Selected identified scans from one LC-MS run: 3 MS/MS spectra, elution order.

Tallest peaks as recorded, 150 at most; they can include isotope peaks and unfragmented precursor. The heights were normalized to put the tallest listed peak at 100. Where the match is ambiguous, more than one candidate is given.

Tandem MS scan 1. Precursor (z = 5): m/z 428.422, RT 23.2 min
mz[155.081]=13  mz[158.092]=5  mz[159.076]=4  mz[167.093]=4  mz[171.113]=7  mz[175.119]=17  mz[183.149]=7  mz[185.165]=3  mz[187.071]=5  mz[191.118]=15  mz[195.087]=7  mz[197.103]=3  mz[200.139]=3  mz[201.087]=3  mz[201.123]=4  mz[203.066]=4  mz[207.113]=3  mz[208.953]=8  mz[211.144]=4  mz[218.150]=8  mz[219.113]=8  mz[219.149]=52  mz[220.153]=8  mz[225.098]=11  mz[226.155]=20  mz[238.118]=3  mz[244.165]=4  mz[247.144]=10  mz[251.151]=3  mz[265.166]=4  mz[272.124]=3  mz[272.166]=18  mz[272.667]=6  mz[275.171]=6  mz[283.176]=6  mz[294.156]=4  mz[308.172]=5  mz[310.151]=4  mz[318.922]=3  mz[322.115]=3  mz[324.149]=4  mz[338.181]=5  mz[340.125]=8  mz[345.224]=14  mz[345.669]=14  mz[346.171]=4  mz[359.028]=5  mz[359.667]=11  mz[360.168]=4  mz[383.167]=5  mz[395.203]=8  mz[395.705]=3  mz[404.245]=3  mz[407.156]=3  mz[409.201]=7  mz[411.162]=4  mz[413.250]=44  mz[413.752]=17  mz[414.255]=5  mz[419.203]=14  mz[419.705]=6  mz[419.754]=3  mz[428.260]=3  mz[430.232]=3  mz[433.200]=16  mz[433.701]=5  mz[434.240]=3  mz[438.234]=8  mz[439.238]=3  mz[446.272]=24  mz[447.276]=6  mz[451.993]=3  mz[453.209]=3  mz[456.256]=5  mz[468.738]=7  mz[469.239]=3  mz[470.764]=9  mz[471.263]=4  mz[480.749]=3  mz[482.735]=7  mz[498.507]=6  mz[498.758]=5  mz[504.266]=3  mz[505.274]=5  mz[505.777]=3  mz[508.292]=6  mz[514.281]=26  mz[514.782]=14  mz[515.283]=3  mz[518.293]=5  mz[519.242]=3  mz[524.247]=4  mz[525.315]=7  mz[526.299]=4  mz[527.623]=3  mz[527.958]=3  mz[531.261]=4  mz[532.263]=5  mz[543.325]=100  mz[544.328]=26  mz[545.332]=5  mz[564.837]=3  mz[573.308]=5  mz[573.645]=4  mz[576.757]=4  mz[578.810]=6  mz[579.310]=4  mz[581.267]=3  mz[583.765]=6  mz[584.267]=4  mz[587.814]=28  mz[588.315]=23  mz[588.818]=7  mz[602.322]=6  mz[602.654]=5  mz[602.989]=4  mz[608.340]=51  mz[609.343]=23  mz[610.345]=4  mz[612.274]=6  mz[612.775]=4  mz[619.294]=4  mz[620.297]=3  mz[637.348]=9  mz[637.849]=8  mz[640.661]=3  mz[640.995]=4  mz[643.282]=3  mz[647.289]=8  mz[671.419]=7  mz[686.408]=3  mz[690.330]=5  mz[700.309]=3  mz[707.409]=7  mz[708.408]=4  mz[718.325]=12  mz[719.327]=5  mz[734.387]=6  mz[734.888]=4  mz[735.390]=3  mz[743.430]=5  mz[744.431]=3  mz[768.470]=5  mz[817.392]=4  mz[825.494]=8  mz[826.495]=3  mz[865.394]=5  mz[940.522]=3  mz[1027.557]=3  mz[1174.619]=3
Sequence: FADSHLGHVFSDGPKPTGLR
Estimated probability: 99%
PTMs: none | Monoisotopic mass: 2137.0705 Da | Intensity explained: 60% | Bond coverage: 16 of 19 | Protein: Multifunctional fusion protein (msrA, B6EQ87) | Species: Aliivibrio salmonicida | Precursor neutral mass: 2137.074 Da | Residues the ladder does not order: F1-A2, G7-H8, G18-L19
Interpreted peaks: 175.119 [y1] | 345.224 [y3] | 446.272 [y4] | 543.325 [y5] | 272.166 [y5^2] | 671.419 [y6] | 768.470 [y7] | 825.494 [y8] | 413.250 [y8^2] | 940.522 [y9] | 470.764 [y9^2] | 1027.557 [y10] | 514.281 [y10^2] | 1174.619 [y11] | 587.814 [y11^2] | 637.348 [y12^2] | 734.387 [y14^2] | 527.623 [y15^3] | 573.308 [y16^3] | 602.322 [y17^3] | 640.661 [y18^3] | 219.113 [b2] | 865.394 [b8] | 433.200 [b8^2] | 482.735 [b9^2] | 158.092 [y1-NH3] | 428.260 [y4-H2O] | 525.315 [y5-H2O] | 526.299 [y5-NH3] | 404.245 [y8-H2O^2] | 505.274 [y10-H2O^2] | 578.810 [y11-H2O^2] | 191.118 [a2] | 155.081 [internal GP] | 159.076 [internal TG] | 167.093 [internal GH-CO] | 171.113 [internal LG] | 187.071 [internal AD] | 195.087 [internal GH] | 197.103 [internal SH-CO] | 203.066 [internal DS] | 225.098 [internal SH] | 226.155 [internal PK] | 251.151 [internal HL] | 283.176 [internal GPK] | 294.156 [internal GHV] | 308.172 [internal HLG] | 322.115 [internal DSH-H2O] | 338.181 [internal SHL] | 340.125 [internal DSH] | 395.203 [internal SHLG] | 407.156 [internal FSDG] | 411.162 [internal ADSH] | 453.209 [internal DSHL] | 272.667 [y5^2 M+1] | 413.752 [y8^2 M+1] | 414.255 [y8^2 M+2] | 433.701 [b8^2 M+1] | 447.276 [y4 M+1] | 471.263 [y9^2 M+1] | 505.777 [y10-H2O^2 M+1] | 514.782 [y10^2 M+1] | 515.283 [y10^2 M+2] | 527.958 [y15^3 M+1] | 544.328 [y5 M+1] | 545.332 [y5 M+2] | 573.645 [y16^3 M+1] | 579.310 [y11-H2O^2 M+1] | 588.315 [y11^2 M+1] | 588.818 [y11^2 M+2] | 602.654 [y17^3 M+1] | 602.989 [y17^3 M+2] | 637.849 [y12^2 M+1] | 640.995 [y18^3 M+1] | 734.888 [y14^2 M+1] | 735.390 [y14^2 M+2] | 826.495 [y8 M+1]
Further peaks fit a co-eluting peptide: FVGIYGAK, 2+, precursor 427.74. Ions: 218.150 [y2] | 247.144 [b2] | 275.171 [y3] | 438.234 [y4] | 608.340 [y6] | 707.409 [y7]

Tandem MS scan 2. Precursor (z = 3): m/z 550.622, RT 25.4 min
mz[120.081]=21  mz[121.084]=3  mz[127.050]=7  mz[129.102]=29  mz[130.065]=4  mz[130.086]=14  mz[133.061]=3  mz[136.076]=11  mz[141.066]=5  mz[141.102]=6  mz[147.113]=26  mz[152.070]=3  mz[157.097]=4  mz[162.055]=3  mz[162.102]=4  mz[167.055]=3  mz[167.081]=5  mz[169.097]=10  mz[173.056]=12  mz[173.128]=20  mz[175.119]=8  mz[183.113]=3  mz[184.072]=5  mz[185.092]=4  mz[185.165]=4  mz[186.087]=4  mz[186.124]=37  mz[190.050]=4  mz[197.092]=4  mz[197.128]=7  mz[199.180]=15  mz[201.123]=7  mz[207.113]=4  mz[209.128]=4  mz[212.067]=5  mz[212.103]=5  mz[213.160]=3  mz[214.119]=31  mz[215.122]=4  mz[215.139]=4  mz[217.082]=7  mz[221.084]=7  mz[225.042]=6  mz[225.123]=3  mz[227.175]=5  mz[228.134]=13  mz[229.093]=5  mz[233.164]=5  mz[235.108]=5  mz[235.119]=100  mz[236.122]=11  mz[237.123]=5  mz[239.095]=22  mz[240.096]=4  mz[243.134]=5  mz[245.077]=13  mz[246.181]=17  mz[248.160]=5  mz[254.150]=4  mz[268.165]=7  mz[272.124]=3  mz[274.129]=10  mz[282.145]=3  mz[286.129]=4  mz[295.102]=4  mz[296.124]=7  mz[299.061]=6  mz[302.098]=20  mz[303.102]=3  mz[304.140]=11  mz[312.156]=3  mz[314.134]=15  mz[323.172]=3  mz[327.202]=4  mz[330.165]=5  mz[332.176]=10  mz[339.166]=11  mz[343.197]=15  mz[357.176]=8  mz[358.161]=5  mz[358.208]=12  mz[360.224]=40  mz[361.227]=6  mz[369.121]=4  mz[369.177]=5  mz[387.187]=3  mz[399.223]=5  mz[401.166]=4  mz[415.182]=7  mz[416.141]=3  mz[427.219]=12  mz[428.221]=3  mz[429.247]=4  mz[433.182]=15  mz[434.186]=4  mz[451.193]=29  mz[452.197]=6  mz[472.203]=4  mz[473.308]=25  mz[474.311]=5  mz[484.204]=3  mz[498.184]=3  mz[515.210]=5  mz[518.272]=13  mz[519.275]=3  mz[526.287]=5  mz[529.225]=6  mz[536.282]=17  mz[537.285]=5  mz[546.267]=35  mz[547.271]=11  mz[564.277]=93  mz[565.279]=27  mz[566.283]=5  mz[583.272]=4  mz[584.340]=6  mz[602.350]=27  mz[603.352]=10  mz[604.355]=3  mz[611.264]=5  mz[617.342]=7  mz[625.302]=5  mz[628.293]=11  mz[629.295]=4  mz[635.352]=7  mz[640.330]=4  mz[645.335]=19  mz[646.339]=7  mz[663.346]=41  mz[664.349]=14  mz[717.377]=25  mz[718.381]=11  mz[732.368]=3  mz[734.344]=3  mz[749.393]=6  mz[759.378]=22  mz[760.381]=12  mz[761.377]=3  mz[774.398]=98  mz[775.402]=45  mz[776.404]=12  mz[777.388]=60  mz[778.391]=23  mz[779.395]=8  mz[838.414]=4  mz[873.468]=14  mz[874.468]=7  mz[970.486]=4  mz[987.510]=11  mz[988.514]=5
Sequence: HPSEIVNVGDEINVK
Estimated probability: 99%
PTMs: none | Monoisotopic mass: 1648.8420 Da | Intensity explained: 77% | Bond coverage: 12 of 14 | Protein: 30S ribosomal protein S1 (rpsA, B6EIY0) | Species: Aliivibrio salmonicida | Precursor neutral mass: 1648.844 Da | Residues the ladder does not order: H1-P2, S3-E4
Interpreted peaks: 147.113 [y1] | 246.181 [y2] | 360.224 [y3] | 473.308 [y4] | 602.350 [y5] | 717.377 [y6] | 774.398 [y7] | 873.468 [y8] | 987.510 [y9] | 235.119 [b2] | 451.193 [b4] | 564.277 [b5] | 663.346 [b6] | 332.176 [b6^2] | 777.388 [b7] | 129.102 [y1-H2O] | 130.086 [y1-NH3] | 343.197 [y3-NH3] | 584.340 [y5-H2O] | 970.486 [y9-NH3] | 304.140 [b3-H2O] | 433.182 [b4-H2O] | 546.267 [b5-H2O] | 645.335 [b6-H2O] | 323.172 [b6-H2O^2] | 759.378 [b7-H2O] | 536.282 [a5] | 635.352 [a6] | 749.393 [a7] | 157.097 [internal VG] | 167.081 [internal PS-H2O] | 173.056 [internal GD] | 185.092 [internal PS] | 185.165 [internal IV-CO] | 186.124 [internal VN-CO] | 213.160 [internal IV] | 214.119 [internal VN] | 215.139 [internal EI-CO] | 217.082 [internal SE] | 225.123 [internal EI-H2O] | 228.134 [internal IN] | 243.134 [internal EI] | 245.077 [internal DE] | 272.124 [internal VGD] | 296.124 [internal PSE-H2O] | 302.098 [internal GDE] | 312.156 [internal SEI-H2O] | 314.134 [internal PSE] | 327.202 [internal IVN] | 330.165 [internal SEI] | 339.166 [internal EIN-H2O] | 357.176 [internal EIN] | 358.161 [internal DEI] | 401.166 [internal VGDE] | 415.182 [internal GDEI] | 427.219 [internal PSEI] | 472.203 [internal DEIN] | 526.287 [internal PSEIV] | 640.330 [internal PSEIVN] | 215.122 [internal VN M+1] | 236.122 [b2 M+1] | 303.102 [internal GDE M+1] | 361.227 [y3 M+1] | 428.221 [internal PSEI M+1] | 434.186 [b4-H2O M+1] | 452.197 [b4 M+1] | 474.311 [y4 M+1] | 537.285 [a5 M+1] | 547.271 [b5-H2O M+1] | 565.279 [b5 M+1] | 566.283 [b5 M+2] | 603.352 [y5 M+1] | 604.355 [y5 M+2] | 646.339 [b6-H2O M+1] | 664.349 [b6 M+1] | 718.381 [y6 M+1] | 760.381 [b7-H2O M+1] | 761.377 [b7-H2O M+2] | 775.402 [y7 M+1] | 776.404 [y7 M+2] | 778.391 [b7 M+1] | 779.395 [b7 M+2] | 874.468 [y8 M+1] | 988.514 [y9 M+1]

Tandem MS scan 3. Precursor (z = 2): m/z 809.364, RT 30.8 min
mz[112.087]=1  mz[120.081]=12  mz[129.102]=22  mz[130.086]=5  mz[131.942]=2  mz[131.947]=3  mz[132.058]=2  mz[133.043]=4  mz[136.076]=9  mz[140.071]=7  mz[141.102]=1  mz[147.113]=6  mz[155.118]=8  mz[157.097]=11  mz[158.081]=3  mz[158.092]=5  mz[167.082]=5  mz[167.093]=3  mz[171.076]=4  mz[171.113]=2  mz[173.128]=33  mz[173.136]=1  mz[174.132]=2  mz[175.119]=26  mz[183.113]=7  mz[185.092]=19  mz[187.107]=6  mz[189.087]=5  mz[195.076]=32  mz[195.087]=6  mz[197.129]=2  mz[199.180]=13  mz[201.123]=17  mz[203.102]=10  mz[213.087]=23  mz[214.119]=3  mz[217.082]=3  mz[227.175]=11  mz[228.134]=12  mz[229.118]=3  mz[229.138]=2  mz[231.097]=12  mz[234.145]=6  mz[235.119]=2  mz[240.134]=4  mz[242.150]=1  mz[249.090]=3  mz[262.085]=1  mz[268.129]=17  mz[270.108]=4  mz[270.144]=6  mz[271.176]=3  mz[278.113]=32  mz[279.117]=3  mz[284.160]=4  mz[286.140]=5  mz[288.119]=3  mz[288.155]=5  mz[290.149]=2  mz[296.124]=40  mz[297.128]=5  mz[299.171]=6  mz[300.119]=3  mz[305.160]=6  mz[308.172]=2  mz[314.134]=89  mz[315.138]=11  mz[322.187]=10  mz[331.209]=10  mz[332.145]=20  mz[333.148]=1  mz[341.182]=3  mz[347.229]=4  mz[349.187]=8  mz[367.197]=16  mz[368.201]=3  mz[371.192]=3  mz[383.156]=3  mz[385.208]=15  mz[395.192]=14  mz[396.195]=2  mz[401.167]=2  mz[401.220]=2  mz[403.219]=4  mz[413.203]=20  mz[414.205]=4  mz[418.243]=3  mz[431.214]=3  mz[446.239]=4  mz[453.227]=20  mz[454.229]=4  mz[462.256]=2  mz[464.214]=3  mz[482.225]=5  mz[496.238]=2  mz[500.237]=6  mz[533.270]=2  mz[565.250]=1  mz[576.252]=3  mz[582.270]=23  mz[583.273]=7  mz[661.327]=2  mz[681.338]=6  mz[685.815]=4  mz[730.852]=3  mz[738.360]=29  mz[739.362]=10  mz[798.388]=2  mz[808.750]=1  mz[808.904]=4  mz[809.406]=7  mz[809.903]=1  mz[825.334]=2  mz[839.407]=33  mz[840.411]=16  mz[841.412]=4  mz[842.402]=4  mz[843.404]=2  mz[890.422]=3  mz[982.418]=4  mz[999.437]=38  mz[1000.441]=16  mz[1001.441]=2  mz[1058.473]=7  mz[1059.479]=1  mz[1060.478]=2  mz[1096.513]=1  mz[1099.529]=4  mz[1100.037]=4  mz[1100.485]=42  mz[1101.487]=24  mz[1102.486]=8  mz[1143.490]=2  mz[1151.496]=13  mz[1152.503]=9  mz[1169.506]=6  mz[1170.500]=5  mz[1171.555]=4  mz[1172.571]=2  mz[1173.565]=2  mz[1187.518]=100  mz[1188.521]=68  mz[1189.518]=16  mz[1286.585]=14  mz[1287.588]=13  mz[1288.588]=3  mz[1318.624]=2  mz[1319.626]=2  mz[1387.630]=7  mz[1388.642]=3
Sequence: ETTVSTC[+57.0215]TGVEMFR
Estimated probability: 99%
PTMs: carbamidomethylation on C7 | Monoisotopic mass: 1616.7174 Da | Intensity explained: 66% | Bond coverage: 12 of 13 | Protein: Elongation factor Tu (tuf, B6ENS0) | Species: Aliivibrio salmonicida | Precursor neutral mass: 1616.713 Da | Residues the ladder does not order: E1-T2
Interpreted peaks: 175.119 [y1] | 322.187 [y2] | 453.227 [y3] | 582.270 [y4] | 681.338 [y5] | 738.360 [y6] | 839.407 [y7] | 999.437 [y8] | 1100.485 [y9] | 1187.518 [y10] | 1286.585 [y11] | 1387.630 [y12] | 231.097 [b2] | 332.145 [b3] | 431.214 [b4] | 158.092 [y1-NH3] | 305.160 [y2-NH3] | 982.418 [y8-NH3] | 1169.506 [y10-H2O] | 213.087 [b2-H2O] | 314.134 [b3-H2O] | 413.203 [b4-H2O] | 500.237 [b5-H2O] | 203.102 [a2] | 403.219 [a4] | 129.102 [internal GV-CO] | 157.097 [internal GV] | 171.076 [internal ST-H2O] | 173.128 [internal TV-CO] | 183.113 [internal TV-H2O] | 187.107 [internal VS] | 189.087 [internal ST] | 201.123 [internal TV] | 229.118 [internal VE] | 262.085 [internal TC[+57.0215]] | 268.129 [internal GVE-H2O] | 270.144 [internal TVS-H2O] | 279.117 [internal MF] | 286.140 [internal GVE] | 288.155 [internal TVS] | 112.087 [imm(R-NH3)] | 120.081 [imm(F)] | 133.043 [imm(C(cam))] | 174.132 [internal TV-CO M+1] | 315.138 [b3-H2O M+1] | 333.148 [b3 M+1] | 414.205 [b4-H2O M+1] | 454.229 [y3 M+1] | 583.273 [y4 M+1] | 739.362 [y6 M+1] | 840.411 [y7 M+1] | 841.412 [y7 M+2] | 1000.441 [y8 M+1] | 1001.441 [y8 M+2] | 1101.487 [y9 M+1] | 1102.486 [y9 M+2] | 1170.500 [y10-H2O M+1] | 1188.521 [y10 M+1] | 1189.518 [y10 M+2] | 1287.588 [y11 M+1] | 1288.588 [y11 M+2] | 1388.642 [y12 M+1]

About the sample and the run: Sample source (organism): Aliivibrio salmonicida LFI1238. Digestion enzyme: trypsin. Precursors were fragmented using HCD; instrument: Q Exactive.